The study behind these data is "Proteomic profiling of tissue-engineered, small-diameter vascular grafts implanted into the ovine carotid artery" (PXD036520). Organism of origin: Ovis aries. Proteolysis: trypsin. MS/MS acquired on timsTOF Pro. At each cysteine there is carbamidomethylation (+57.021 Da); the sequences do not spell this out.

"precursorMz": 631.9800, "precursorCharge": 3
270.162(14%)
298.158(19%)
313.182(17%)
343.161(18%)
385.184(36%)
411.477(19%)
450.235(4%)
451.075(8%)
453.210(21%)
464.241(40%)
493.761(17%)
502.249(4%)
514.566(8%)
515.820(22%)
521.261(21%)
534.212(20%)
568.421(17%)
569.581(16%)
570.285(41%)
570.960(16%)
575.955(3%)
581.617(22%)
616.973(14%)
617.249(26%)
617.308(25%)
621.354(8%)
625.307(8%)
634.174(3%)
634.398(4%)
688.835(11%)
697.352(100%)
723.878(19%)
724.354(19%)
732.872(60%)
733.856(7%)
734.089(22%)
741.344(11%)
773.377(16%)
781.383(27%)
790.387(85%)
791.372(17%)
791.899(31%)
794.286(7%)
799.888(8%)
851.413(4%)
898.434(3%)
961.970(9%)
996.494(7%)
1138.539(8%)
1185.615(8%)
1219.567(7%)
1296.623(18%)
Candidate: WKDAPSPVDAAFRYDR (probable)
Elemental formula: C86H124N24O25; Precursor error: +0.6 ppm; Intensity explained: 40%; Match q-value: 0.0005; Observed mass: 1892.918 Da
Labelled peaks: 298.16 is b2-NH3; 453.21 is y3; 688.84 is y12-NH3 2+; 697.35 is y12 2+; 723.88 is y13-H2O 2+; 724.35 is y13-NH3 2+; 732.87 is y13 2+; 781.38 is y14-H2O 2+; 790.39 is y14 2+; 851.41 is b15-H2O 2+; 996.49 is b9; 1138.54 is b11; 1296.62 is y11